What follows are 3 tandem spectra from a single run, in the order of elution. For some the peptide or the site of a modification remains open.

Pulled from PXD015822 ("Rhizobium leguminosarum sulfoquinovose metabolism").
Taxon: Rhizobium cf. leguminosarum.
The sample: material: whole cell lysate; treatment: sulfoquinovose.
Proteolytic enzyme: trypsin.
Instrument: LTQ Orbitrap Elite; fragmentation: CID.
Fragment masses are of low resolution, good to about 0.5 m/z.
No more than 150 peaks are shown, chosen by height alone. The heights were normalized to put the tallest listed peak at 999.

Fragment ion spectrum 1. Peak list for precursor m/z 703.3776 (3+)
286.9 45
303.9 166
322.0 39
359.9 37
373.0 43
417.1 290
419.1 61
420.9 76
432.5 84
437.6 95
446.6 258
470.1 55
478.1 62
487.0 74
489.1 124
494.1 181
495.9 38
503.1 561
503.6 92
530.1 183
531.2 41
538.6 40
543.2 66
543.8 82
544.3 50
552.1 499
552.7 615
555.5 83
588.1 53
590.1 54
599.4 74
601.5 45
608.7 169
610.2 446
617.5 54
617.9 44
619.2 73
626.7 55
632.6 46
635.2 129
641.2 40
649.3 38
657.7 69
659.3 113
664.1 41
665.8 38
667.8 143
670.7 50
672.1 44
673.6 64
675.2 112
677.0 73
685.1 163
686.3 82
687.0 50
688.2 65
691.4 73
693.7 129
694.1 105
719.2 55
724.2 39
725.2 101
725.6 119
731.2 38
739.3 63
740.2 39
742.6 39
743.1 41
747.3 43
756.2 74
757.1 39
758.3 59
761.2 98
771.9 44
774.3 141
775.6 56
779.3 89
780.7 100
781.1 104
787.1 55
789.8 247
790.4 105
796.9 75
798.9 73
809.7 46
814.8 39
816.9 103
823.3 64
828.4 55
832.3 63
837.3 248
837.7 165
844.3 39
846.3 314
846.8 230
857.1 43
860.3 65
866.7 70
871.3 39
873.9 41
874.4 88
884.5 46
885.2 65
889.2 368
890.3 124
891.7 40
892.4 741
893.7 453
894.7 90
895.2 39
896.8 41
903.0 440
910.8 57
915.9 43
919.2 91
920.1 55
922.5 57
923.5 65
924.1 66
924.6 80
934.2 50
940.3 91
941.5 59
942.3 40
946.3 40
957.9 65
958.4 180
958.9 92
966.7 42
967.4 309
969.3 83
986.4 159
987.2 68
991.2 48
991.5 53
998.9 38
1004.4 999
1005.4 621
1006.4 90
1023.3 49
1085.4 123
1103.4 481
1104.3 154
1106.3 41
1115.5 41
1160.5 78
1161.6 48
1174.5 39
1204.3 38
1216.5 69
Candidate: IAHVTISGLIVDDDELLER
Conf.: 99%
Error: -2.4 ppm
Marked peaks: 303.9 = y(2) | 322.0 = b(3) | 417.1 = y(3) | 437.6 = b(9)-H2O^2 | 446.6 = b(9)^2 | 503.1 = b(10)^2 | 530.1 = y(4) | 531.2 = y(4) 13C | 552.1 = y(9)^2 | 608.7 = y(10)^2 | 610.2 = b(12)^2 | 635.2 = b(6) | 659.3 = y(5) | 667.8 = b(13)^2 | 693.7 = y(12)^2 | 725.2 = b(14)^2 | 774.3 = y(6) | 779.3 = b(8) | 780.7 = b(15)-H2O^2 | 789.8 = b(15)^2 | 837.3 = b(16)-H2O^2 | 846.3 = b(16)^2 | 871.3 = y(7)-H2O | 874.4 = b(9)-H2O | 889.2 = y(7) | 890.3 = y(7) 13C | 892.4 = b(9) | 893.7 = y(16)^2 | 903.0 = b(17)^2 | 958.4 = b(18)-H2O^2 | 967.4 = b(18)^2 | 1004.4 = y(8) | 1103.4 = y(9) | 1104.3 = y(9) 13C | 1216.5 = y(10)

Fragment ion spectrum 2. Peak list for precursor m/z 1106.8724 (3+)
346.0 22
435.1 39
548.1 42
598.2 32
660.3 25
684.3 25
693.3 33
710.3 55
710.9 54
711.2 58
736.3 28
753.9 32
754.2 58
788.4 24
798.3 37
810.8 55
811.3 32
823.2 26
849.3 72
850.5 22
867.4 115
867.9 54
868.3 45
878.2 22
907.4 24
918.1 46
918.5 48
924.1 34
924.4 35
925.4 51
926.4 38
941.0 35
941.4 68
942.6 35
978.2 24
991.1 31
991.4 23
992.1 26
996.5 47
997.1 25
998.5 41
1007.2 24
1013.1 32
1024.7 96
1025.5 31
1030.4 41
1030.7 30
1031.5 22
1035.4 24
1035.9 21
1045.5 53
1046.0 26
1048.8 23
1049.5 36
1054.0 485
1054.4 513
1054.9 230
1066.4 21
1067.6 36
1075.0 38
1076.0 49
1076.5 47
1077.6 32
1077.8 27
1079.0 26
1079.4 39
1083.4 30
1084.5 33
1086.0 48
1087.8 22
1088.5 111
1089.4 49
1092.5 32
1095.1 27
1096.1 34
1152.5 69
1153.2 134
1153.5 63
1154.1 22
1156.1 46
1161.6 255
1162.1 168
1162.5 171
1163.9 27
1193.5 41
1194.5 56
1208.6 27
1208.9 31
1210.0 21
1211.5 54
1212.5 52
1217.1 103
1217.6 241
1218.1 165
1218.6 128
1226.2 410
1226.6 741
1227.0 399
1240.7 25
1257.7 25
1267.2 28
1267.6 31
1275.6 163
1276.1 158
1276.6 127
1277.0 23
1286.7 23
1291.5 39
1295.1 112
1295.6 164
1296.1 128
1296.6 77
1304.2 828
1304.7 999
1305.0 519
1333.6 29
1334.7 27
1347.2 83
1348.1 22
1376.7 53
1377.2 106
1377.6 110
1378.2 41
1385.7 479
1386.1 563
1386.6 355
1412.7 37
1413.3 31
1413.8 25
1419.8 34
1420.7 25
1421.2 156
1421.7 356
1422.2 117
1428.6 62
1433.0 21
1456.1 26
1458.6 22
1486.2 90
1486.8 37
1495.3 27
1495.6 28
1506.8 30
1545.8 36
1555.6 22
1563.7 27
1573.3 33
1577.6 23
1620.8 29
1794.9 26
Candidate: IDTFAYGVENTPEFLNSPVNAIHQGAEEVR isolated at M+1
Conf.: 45%
Could also be: IDTFAYGVENTPEFLNSPVN[+0.9840]AIHQGAEEVR, 25%; IDTFAYGVENTPEFLN[+0.9840]SPVNAIHQGAEEVR, 15%; something unlisted, 15%
Marked peaks, assuming the first: 660.3 = y(6) | 711.2 = b(6) | 788.4 = y(7) | 867.4 = b(8) or y(16)^2 | 925.4 = y(8) | 926.4 = y(8) 13C | 996.5 = b(9) | 1024.7 = y(28)-H2O^3 | 1054.4 = y(19)^2 | 1161.6 = y(21)^2 | 1211.5 = b(11) | 1212.5 = b(11) 13C | 1217.1 = y(22)-H2O^2 | 1226.2 = y(22)^2 | 1275.6 = y(23)^2 | 1295.1 = y(24)-H2O^2 | 1304.2 = y(24)^2 | 1386.1 = y(25)^2 | 1419.8 = y(13) | 1421.7 = y(26)^2 | 1506.8 = y(14) | 1620.8 = y(15)

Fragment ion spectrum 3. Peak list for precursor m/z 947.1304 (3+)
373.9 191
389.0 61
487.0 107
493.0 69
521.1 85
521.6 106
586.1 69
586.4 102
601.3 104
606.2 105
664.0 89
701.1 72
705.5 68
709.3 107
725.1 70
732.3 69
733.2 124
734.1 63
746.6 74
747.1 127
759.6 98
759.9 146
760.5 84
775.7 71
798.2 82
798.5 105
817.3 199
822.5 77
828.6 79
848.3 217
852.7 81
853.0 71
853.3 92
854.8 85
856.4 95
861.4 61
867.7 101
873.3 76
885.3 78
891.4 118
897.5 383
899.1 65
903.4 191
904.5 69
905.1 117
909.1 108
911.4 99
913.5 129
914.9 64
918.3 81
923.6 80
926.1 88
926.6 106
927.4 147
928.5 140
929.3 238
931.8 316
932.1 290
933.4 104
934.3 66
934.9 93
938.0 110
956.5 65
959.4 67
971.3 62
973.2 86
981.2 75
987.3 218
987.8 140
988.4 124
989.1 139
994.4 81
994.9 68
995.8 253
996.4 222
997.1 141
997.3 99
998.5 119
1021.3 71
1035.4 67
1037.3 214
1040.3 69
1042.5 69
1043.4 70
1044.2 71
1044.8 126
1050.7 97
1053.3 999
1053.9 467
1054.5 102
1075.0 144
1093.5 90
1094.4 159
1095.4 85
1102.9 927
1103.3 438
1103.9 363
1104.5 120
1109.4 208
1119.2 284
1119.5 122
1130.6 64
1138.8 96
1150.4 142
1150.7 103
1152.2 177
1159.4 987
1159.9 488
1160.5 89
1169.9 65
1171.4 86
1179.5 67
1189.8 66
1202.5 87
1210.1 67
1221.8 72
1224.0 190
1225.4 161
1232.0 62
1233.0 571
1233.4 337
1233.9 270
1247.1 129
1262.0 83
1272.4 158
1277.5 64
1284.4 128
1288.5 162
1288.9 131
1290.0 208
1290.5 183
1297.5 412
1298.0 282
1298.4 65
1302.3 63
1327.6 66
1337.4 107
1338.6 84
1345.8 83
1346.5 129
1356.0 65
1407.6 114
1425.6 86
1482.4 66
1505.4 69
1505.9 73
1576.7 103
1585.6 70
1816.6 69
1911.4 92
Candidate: FPEFLVDQ[+0.9840]GTADSFLSDGLRPEELR
Conf.: 50%
Could also be: FPEFLVDQGTADSFLSDGLRPEELR isolated at M+1, 50%
Protein: S-formylglutathione hydrolase (fghA, A0A6N9Z8J7)
Marked peaks, assuming the first: 521.1 = b(4) | 586.4 = y(10)^2 | 759.9 = y(13)^2 | 848.3 = b(7) | 853.3 = y(15)^2 | 903.4 = y(16)^2 | 931.8 = y(17)^2 | 959.4 = b(8)-H2O | 996.4 = y(18)^2 | 1053.9 = y(19)^2 | 1103.3 = y(20)^2 | 1159.9 = y(21)^2 | 1171.4 = y(10) | 1233.4 = y(22)^2